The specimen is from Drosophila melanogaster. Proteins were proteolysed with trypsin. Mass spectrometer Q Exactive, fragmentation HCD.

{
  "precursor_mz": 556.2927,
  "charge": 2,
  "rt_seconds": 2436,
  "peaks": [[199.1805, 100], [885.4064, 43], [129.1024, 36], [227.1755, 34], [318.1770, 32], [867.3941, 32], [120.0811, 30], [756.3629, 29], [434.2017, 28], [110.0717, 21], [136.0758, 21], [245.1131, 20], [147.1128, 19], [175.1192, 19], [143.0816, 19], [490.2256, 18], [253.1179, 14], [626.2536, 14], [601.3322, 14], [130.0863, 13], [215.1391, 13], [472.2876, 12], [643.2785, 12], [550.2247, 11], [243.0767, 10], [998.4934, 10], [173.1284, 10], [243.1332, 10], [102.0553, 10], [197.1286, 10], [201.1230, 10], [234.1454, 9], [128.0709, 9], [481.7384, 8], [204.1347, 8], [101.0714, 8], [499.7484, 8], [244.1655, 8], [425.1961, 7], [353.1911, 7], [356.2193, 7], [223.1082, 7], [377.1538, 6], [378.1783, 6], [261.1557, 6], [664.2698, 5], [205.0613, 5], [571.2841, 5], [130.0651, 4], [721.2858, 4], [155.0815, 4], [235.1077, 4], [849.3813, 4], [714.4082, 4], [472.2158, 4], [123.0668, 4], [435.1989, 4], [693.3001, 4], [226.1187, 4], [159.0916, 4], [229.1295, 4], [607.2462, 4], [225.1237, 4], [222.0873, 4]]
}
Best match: LLELH(ox)GDGGGK
Match probability: 90%
Modifications: oxidation on H5 | Explained intensity: 59% | Cleavages seen: 9 of 10 | Source protein: Small ribosomal subunit protein eS1 (RpS3A, P55830) | Taxon: Drosophila melanogaster | Precursor neutral mass: 1110.571 Da | Stretches of unproven order: G6-D7
Explained peaks: 102.0553 [imm. E] | 110.0717 [imm. H] | 129.1024 [y1-H2O] | 130.0863 [y1-NH3] | 147.1128 [y1] | 199.1805 [a2] | 204.1347 [y2] | 215.1391 [LE-CO internal] | 225.1237 [LE-H2O internal] | 227.1755 [b2] | 243.1332 [LE internal] | 261.1557 [y3] | 318.1770 [y4] | 356.2193 [b3] | 434.2017 [y9-H2O++] | 472.2158 [y6-H2O] | 490.2256 [y6] | 499.7484 [y10++] | 626.2536 [y7-NH3] | 643.2785 [y7] | 756.3629 [y8] | 867.3941 [y9-H2O] | 885.4064 [y9] | 998.4934 [y10]